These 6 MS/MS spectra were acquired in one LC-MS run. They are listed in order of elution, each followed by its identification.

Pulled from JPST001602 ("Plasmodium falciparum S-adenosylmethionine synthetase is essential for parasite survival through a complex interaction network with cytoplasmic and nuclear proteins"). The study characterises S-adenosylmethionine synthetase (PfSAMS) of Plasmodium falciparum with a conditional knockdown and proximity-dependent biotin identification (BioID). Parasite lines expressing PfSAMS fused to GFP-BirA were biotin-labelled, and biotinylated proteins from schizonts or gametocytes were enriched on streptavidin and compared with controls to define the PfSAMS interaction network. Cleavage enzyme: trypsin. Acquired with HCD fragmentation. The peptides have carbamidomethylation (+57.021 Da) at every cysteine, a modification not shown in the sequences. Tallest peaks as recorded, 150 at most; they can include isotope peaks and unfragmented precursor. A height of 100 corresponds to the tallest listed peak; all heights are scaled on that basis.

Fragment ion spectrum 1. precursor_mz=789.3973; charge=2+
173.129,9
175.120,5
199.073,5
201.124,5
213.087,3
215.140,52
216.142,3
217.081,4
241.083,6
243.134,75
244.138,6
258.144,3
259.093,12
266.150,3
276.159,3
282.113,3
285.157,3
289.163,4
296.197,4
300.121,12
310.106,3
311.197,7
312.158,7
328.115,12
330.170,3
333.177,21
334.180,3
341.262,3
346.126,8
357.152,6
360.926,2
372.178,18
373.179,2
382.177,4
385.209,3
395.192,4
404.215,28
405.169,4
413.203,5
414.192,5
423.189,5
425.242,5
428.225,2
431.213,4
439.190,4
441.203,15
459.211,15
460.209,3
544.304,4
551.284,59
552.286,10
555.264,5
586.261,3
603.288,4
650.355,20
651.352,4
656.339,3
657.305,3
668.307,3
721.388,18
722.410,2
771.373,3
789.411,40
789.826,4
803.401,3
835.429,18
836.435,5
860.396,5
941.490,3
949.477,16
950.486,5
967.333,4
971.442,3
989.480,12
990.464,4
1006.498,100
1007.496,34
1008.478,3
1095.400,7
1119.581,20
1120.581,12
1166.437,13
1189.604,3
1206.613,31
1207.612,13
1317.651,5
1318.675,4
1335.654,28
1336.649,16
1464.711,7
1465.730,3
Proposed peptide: IEESLGNNAVFAGEK (0.99)
PTMs: none; Precursor error: +4.3 ppm
Peak annotations: {"276.16": "y2", "333.18": "y3", "404.22": "y4", "551.28": "y5", "650.36": "y6", "721.39": "y7", "835.43": "y8", "949.48": "y9", "1006.50": "y10", "1119.58": "y11", "1206.61": "y12", "1335.65": "y13", "1464.71": "y14", "243.13": "b2", "372.18": "b3", "459.21": "b4", "258.14": "y2-H2O", "989.48": "y10-NH3", "1317.65": "y13-H2O", "441.20": "b4-H2O", "215.14": "a2", "431.21": "a4", "173.13": "int(SL-CO)", "199.07": "int(ES-H2O)", "201.12": "int(SL)", "217.08": "int(ES)", "241.08": "int(EE-H2O)", "259.09": "int(EE)", "285.16": "int(LGN)", "328.12": "int(EES-H2O)", "346.13": "int(EES)", "357.15": "int(GNNA)", "216.14": "a2 iso1", "244.14": "b2 iso1", "334.18": "y3 iso1", "373.18": "b3 iso1", "552.29": "y5 iso1", "651.35": "y6 iso1", "836.44": "y8 iso1", "950.49": "y9 iso1", "1007.50": "y10 iso1", "1120.58": "y11 iso1", "1207.61": "y12 iso1", "1336.65": "y13 iso1"}

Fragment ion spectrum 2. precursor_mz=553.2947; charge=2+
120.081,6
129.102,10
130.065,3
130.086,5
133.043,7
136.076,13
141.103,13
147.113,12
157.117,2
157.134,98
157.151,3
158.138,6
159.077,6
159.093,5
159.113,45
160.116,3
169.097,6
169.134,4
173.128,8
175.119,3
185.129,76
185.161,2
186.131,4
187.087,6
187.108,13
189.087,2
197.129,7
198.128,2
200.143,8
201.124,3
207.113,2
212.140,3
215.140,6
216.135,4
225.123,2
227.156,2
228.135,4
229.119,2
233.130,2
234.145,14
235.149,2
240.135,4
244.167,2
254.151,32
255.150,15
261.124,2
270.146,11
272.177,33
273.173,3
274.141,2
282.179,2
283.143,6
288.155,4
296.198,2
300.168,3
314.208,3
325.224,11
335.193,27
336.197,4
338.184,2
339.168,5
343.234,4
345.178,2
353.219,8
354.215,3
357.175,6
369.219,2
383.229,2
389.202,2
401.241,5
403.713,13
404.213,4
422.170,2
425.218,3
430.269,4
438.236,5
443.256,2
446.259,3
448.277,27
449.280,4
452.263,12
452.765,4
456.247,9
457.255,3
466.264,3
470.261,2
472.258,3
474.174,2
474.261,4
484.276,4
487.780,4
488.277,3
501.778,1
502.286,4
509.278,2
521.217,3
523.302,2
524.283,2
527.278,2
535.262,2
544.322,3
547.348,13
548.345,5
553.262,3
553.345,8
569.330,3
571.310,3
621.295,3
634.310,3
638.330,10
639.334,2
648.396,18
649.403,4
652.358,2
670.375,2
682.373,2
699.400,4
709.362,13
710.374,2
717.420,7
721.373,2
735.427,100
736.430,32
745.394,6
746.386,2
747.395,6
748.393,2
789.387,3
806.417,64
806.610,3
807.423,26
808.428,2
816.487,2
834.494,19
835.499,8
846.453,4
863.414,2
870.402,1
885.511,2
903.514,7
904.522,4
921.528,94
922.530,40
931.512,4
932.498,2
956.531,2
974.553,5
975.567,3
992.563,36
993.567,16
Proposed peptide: WIPANVSYR (0.90)
PTMs: none; Precursor error: +2.9 ppm
Peak annotations: {"175.12": "y1", "338.18": "y2", "425.22": "y3", "524.28": "y4", "638.33": "y5", "709.36": "y6", "806.42": "y7", "403.71": "y7²⁺", "300.17": "b2", "621.30": "y5-NH3", "789.39": "y7-NH3", "272.18": "a2", "136.08": "imm Y", "159.09": "imm W", "404.21": "y7²⁺ iso1", "639.33": "y5 iso1", "807.42": "y7 iso1", "808.43": "y7 iso2"}

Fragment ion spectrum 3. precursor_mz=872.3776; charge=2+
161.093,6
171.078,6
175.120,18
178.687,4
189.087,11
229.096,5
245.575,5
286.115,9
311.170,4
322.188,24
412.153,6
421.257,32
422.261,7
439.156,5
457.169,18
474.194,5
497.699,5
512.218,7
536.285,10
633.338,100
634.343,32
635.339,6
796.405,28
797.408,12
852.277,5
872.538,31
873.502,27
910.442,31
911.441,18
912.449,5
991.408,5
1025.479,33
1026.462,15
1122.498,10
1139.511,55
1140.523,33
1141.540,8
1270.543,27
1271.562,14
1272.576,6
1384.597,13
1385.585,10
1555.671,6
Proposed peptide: STGNNMNDNYPDVFR (0.99)
PTMs: none; Precursor error: +5.0 ppm
Peak annotations: {"175.12": "y1", "322.19": "y2", "421.26": "y3", "536.29": "y4", "633.34": "y5", "796.41": "y6", "910.44": "y7", "1025.48": "y8", "1139.51": "y9", "1270.54": "y10", "1384.60": "y11", "1555.67": "y13", "189.09": "b2", "474.19": "b5", "1122.50": "y9-NH3", "171.08": "b2-H2O", "457.17": "b5-NH3", "161.09": "a2", "229.10": "int(NN)", "286.12": "int(GNN)", "422.26": "y3 iso1", "634.34": "y5 iso1", "797.41": "y6 iso1", "911.44": "y7 iso1", "912.45": "y7 iso2", "1140.52": "y9 iso1"}

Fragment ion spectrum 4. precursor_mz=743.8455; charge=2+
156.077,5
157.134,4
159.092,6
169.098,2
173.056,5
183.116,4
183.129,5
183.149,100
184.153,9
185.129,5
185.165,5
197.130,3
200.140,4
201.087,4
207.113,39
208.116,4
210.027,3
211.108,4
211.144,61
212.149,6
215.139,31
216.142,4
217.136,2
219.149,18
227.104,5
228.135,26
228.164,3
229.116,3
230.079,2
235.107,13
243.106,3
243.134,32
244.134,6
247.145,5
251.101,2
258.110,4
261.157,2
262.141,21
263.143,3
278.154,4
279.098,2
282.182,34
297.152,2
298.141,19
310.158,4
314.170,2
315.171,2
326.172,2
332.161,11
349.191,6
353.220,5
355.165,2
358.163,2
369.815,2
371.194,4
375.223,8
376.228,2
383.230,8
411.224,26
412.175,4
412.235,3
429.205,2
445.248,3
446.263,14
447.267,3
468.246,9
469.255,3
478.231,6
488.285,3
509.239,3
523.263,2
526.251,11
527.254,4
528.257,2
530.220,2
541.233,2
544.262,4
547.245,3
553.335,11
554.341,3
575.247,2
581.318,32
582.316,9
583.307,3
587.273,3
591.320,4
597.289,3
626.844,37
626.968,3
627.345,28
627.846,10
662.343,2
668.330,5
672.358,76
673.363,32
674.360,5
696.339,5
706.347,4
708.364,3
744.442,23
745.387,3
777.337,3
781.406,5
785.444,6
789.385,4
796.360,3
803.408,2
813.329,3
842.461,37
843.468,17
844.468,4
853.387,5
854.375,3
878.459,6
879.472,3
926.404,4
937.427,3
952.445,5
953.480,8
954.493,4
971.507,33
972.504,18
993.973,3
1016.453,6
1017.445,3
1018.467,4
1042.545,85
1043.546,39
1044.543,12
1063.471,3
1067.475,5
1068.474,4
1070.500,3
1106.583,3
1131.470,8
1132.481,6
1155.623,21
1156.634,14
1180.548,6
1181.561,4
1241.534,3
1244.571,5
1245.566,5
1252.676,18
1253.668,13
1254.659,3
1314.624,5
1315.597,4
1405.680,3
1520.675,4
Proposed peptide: LELDYM[Oxidation]DIEAMK (0.90)
PTMs: oxidation on M6; Precursor error: +2.2 ppm
Peak annotations: {"278.15": "y2", "349.19": "y3", "478.23": "y4", "591.32": "y5", "706.35": "y6", "853.39": "y7", "1016.45": "y8", "1131.47": "y9", "1244.57": "y10", "243.13": "b2", "332.16": "y3-NH3", "789.39": "y7-CH4SO", "952.45": "y8-CH4SO", "1067.48": "y9-CH4SO", "215.14": "a2", "216.14": "a2 iso1", "1068.47": "y9-CH4SO iso1", "1132.48": "y9 iso1", "1245.57": "y10 iso1"}
Probable second peptide in the scan: AYPLAEGLPEAIDK, charge 2, m/z 743.89; its peaks: b2 235.11, y2 262.14, y3 375.22, b4 445.25, y4 446.26, y6 672.36, y7 785.44, y8 842.46, y9 971.51, y10 1042.55, y11 1155.62, y12 1252.68

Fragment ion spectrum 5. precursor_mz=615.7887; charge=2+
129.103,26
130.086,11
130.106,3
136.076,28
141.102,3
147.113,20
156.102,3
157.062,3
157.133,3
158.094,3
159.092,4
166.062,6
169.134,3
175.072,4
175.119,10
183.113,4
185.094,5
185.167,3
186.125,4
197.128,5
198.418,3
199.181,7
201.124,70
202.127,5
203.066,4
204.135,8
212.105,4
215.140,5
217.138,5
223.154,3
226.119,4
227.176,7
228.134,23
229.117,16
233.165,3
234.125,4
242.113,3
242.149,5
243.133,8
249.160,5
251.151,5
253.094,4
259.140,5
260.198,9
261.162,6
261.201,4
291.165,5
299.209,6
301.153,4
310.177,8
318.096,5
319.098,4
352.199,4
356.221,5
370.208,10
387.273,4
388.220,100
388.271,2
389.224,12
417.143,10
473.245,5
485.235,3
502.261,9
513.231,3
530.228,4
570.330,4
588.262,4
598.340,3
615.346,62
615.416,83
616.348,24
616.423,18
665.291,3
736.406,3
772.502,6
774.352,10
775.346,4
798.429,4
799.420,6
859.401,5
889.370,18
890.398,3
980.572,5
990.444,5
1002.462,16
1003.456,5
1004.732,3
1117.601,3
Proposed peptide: DIIDWDYYK (0.99)
PTMs: none; Precursor error: +1.9 ppm
Peak annotations: {"147.11": "y1", "310.18": "y2", "473.25": "y3", "588.26": "y4", "774.35": "y5", "889.37": "y6", "1002.46": "y7", "229.12": "b2", "129.10": "y1-H2O", "130.09": "y1-NH3", "201.12": "a2", "417.14": "int(DWD)", "530.23": "int(IDWD)", "136.08": "imm Y", "159.09": "imm W", "130.11": "y1-H2O iso1", "202.13": "a2 iso1"}

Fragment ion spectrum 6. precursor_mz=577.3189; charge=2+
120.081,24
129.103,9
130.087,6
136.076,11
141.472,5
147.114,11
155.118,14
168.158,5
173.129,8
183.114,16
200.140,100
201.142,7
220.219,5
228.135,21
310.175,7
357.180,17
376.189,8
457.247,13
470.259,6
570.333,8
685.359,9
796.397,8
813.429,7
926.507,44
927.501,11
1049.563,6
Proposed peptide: NILQDLFYK (0.99)
PTMs: none; Precursor error: +4.6 ppm
Peak annotations: {"147.11": "y1", "310.18": "y2", "457.25": "y3", "570.33": "y4", "685.36": "y5", "813.43": "y6", "926.51": "y7", "228.14": "b2", "129.10": "y1-H2O", "130.09": "y1-NH3", "796.40": "y6-NH3", "200.14": "a2", "357.18": "int(LQD)", "376.19": "int(DLF)", "120.08": "imm F", "136.08": "imm Y", "201.14": "a2 iso1"}